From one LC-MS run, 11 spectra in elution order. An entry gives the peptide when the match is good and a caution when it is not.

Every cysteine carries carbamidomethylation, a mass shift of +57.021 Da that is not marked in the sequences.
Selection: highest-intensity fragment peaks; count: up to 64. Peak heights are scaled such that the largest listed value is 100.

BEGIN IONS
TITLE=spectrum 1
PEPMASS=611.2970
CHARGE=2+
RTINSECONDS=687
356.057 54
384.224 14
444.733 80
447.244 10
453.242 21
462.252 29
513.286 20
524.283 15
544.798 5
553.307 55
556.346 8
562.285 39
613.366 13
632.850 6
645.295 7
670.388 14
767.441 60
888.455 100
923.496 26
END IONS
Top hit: SLSS[Phospho]PGGPSKPK [0.75] or SLS[Phospho]SPGGPSKPK [0.10]
The fragments leave the site open.
Organism: Homo sapiens
Peak identities (top candidate): 384.224 y8²⁺; 462.252 y10-H3PO4²⁺; 524.283 internal PGGPSK; 556.346 y5; 613.366 y6; 670.388 y7; 767.441 y8; 923.496 y10-H3PO4

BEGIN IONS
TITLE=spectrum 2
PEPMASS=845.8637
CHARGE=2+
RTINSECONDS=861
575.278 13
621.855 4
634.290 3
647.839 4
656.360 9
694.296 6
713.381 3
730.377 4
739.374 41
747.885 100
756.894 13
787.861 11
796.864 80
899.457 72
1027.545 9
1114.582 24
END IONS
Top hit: S[Phospho]NS[Phospho]KSKPNLPSESR [0.95]
Modifications: phosphorylation on S1 and phosphorylation on S3 | Theoretical neutral mass: 1689.7124 Da | Organism: Homo sapiens
Peak identities: 575.278 y5; 656.360 y12-H3PO4²⁺; 694.296 b6-H3PO4; 713.381 y13-H3PO4²⁺; 899.457 y8; 1027.545 y9; 1114.582 y10

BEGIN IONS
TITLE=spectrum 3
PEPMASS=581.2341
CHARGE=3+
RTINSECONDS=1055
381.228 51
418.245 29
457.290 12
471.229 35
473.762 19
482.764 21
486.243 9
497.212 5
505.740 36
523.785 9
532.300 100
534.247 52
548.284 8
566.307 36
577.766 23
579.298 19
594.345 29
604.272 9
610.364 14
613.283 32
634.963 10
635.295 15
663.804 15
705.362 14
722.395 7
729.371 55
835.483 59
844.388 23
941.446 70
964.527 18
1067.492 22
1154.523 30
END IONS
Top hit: ADMTASGS[Phospho]PDYGQPHK [0.99]
Modifications: phosphorylation on S8 | Theoretical neutral mass: 1740.6815 Da | Organism: Homo sapiens
Peak identities: 381.228 y3; 471.229 y8²⁺; 505.740 y9-H3PO4²⁺; 534.247 y10-H3PO4²⁺; 566.307 y5; 577.766 y11-H3PO4²⁺; 613.283 y12-H3PO4²⁺; 663.804 y13-H3PO4²⁺; 729.371 y6; 844.388 y7; 941.446 y8; 1067.492 y10-H3PO4; 1154.523 y11-H3PO4

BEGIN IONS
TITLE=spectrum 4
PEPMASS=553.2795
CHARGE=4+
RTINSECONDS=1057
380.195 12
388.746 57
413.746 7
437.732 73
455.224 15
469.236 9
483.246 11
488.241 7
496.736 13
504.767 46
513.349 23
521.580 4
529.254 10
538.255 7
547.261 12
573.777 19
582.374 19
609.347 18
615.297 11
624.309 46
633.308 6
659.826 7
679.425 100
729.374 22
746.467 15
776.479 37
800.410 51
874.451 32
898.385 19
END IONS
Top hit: IHEKDPNSATATAPPS[Phospho]PLKR [0.90]
Modifications: phosphorylation on S16 | Theoretical neutral mass: 2209.0892 Da | Organism: Homo sapiens
Peak identities: 380.195 b3; 388.746 y7-H3PO4²⁺; 437.732 y7²⁺; 455.224 internal KDPN; 496.736 b9²⁺; 513.349 y4; 538.255 b10-H2O²⁺; 547.261 b10²⁺; 573.777 b11-H2O²⁺; 582.374 y5-H3PO4; 624.309 b12-H2O²⁺; 633.308 b12²⁺; 659.826 b13-H2O²⁺; 679.425 y6-H3PO4; 776.479 y7-H3PO4; 874.451 y7

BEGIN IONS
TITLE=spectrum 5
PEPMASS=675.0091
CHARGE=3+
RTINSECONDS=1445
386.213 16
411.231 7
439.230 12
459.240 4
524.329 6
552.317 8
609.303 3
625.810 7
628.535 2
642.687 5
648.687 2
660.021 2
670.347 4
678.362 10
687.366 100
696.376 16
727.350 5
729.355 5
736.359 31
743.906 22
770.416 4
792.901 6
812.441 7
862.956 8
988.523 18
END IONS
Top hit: VTTHIPQTPVRPET[Phospho]PNR [0.65] or VTTHIPQT[Phospho]PVRPETPNR [0.25]
The fragments leave the site open.
Organism: Homo sapiens
Peak identities (top candidate): 386.213 y3; 439.230 b4; 552.317 b5; 687.366 y12-H3PO4²⁺; 727.350 y12-H2O²⁺; 736.359 y12²⁺; 743.906 y13-H3PO4²⁺; 770.416 b14-H3PO4²⁺; 792.901 y13²⁺; 812.441 y14-H3PO4²⁺; 862.956 y15-H3PO4²⁺

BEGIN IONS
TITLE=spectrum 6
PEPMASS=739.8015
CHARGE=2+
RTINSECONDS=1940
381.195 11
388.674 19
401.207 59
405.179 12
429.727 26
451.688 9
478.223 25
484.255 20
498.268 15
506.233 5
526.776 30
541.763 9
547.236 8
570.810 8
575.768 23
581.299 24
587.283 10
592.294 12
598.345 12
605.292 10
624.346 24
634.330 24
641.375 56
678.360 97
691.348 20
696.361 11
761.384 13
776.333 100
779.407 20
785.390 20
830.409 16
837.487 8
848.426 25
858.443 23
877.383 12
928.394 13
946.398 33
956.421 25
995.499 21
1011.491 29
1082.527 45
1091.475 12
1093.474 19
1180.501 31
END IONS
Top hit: VTSFS[Phospho]TPPT[Phospho]PER [0.98]
Modifications: phosphorylation on S5 and phosphorylation on T9 | Theoretical neutral mass: 1477.5891 Da | Organism: Homo sapiens
Peak identities: 388.674 y6²⁺; 401.207 y3; 484.255 y4-H3PO4; 547.236 y9-H3PO4²⁺; 581.299 y5-H3PO4; 605.292 b6-H3PO4; 678.360 y6-H3PO4; 776.333 y6; 779.407 y7-H3PO4; 877.383 y7; 946.398 y8-H3PO4; 1093.474 y9-H3PO4; 1180.501 y10-H3PO4

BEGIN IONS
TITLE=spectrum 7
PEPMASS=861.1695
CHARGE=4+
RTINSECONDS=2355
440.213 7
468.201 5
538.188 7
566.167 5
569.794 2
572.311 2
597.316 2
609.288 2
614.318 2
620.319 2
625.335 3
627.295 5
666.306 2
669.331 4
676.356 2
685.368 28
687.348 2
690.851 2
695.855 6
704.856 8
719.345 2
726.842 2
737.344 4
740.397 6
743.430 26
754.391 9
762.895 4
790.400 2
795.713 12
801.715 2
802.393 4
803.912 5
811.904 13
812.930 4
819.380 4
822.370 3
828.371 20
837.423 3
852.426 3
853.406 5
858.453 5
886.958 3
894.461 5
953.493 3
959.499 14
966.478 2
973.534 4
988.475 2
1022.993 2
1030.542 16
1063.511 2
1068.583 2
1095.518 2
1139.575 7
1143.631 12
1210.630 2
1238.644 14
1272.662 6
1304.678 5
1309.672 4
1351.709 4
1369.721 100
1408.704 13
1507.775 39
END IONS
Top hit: SDS[Phospho]PVPTAPTSGGPKPSTASAVPELATDPELEKK [0.35] or SDSPVPTAPTSGGPKPS[Phospho]TASAVPELATDPELEKK [0.10] or SDSPVPTAPTS[Phospho]GGPKPSTASAVPELATDPELEKK [0.10] or S[Phospho]DSPVPTAPTSGGPKPSTASAVPELATDPELEKK [0.10]
The fragments leave the site open.
Peak identities (top candidate): 468.201 b5-H3PO4; 572.311 y10²⁺; 627.295 internal PELATD; 666.306 b7-H3PO4; 676.356 y12-H2O²⁺; 685.368 y12²⁺; 737.344 b8-H3PO4; 743.430 y6; 822.370 b17²⁺; 837.423 y25³⁺; 858.453 y7; 959.499 y8; 1030.542 y9; 1143.631 y10; 1272.662 y11; 1351.709 y12-H2O; 1369.721 y12

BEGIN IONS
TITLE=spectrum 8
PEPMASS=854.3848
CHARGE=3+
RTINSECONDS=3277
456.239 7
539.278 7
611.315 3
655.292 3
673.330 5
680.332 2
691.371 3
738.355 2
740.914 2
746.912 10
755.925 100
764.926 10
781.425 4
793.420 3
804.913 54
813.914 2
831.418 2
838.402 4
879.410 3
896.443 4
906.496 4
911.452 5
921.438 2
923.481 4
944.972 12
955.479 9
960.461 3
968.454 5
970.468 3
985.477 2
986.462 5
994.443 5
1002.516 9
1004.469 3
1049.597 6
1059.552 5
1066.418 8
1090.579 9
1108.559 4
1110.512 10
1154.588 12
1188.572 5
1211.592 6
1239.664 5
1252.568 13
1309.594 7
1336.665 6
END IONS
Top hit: TM[Oxidation]IIS[Phospho]PERLDPFADGGKT[Phospho]PDPK [0.70] or T[Phospho]M[Oxidation]IISPERLDPFADGGKT[Phospho]PDPK [0.20]
The fragments leave the site open.
Organism: Homo sapiens
Peak identities (top candidate): 456.239 y4; 539.278 y5-H3PO4; 655.292 y12²⁺; 781.425 y8-H3PO4; 838.402 y15-H2O²⁺; 879.410 y8; 896.443 y9-H3PO4; 911.452 y17-H3PO4²⁺; 960.461 y17²⁺; 994.443 y9; 1004.469 b18-H3PO4²⁺; 1110.512 b20-H3PO4²⁺; 1154.588 b10-H3PO4; 1188.572 b10-CH4SO; 1211.592 y12-H3PO4; 1252.568 b10; 1309.594 y12

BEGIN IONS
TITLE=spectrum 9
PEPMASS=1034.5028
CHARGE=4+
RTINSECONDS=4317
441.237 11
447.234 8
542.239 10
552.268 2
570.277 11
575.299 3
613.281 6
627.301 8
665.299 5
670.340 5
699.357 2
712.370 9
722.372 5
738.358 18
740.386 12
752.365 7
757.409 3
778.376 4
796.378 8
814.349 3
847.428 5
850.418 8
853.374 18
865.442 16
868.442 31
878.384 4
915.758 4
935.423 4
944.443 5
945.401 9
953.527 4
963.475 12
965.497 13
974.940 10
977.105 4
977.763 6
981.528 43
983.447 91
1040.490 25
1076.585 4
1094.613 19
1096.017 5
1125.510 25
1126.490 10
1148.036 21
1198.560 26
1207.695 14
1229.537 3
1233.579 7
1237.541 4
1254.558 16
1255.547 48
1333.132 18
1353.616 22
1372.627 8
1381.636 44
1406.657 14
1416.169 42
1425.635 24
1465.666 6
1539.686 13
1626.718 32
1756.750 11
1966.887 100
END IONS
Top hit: IIPTLEEGLQLPS[Phospho]PTATSQLPLESDAVECLNYQHYK [0.60] or IIPTLEEGLQLPSPT[Phospho]ATSQLPLESDAVECLNYQHYK [0.15] or IIPTLEEGLQLPSPTATS[Phospho]QLPLESDAVECLNYQHYK [0.05]
The fragments leave the site open.
Organism: Homo sapiens
Peak identities (top candidate): 447.234 y3; 570.277 internal PTLEE; 575.299 y4; 613.281 internal PLESDA; 627.301 internal PTLEEG; 738.358 y5; 878.384 y14²⁺; 965.497 y7; 974.940 y16-NH3²⁺; 983.447 y16²⁺; 1076.585 b10-H2O; 1094.613 b10; 1125.510 y8; 1207.695 b11; 1233.579 y21²⁺; 1237.541 y9-NH3; 1254.558 y9; 1353.616 y10; 1406.657 y11-H2O; 1539.686 y12; 1626.718 y13

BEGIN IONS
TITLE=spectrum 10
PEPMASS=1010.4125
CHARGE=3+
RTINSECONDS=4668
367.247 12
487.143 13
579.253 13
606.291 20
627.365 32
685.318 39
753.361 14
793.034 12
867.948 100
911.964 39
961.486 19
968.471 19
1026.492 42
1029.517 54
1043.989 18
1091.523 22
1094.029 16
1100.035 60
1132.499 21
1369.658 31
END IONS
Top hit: [Acetyl]-MEDS[Phospho]MDMDMSPLRPQNYLFGCELK [0.75] or [Acetyl]-MEDSMDMDMS[Phospho]PLRPQNYLFGCELK [0.15]
The fragments leave the site open.
Organism: Homo sapiens
Peak identities (top candidate): 367.247 internal PLR; 487.143 b4-H3PO4; 606.291 y5; 753.361 y6; 867.948 y14²⁺; 968.471 y16-NH3²⁺; 1029.517 y8; 1091.523 y18-NH3²⁺; 1100.035 y18²⁺

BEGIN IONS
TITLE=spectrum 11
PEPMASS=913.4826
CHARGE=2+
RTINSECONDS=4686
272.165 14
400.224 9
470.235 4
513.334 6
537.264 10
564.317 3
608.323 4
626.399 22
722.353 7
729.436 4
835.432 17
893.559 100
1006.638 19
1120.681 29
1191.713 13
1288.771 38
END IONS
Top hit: [Acetyl]-ASAVS[Phospho]PANLPAVLLQPR [0.80] or [Acetyl]-AS[Phospho]AVSPANLPAVLLQPR [0.10]
The fragments leave the site open.
Organism: Homo sapiens
Peak identities (top candidate): 400.224 y3; 537.264 b6-H3PO4; 626.399 y5; 722.353 b8-H3PO4; 835.432 b9-H3PO4; 893.559 y8; 1006.638 y9; 1120.681 y10; 1191.713 y11; 1288.771 y12

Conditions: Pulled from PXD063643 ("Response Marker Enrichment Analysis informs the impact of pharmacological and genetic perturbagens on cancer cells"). organism=Homo sapiens. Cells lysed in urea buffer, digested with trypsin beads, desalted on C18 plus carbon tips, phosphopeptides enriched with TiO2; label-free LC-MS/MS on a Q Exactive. The proteins underwent trypsin digestion. Data acquired on Q Exactive.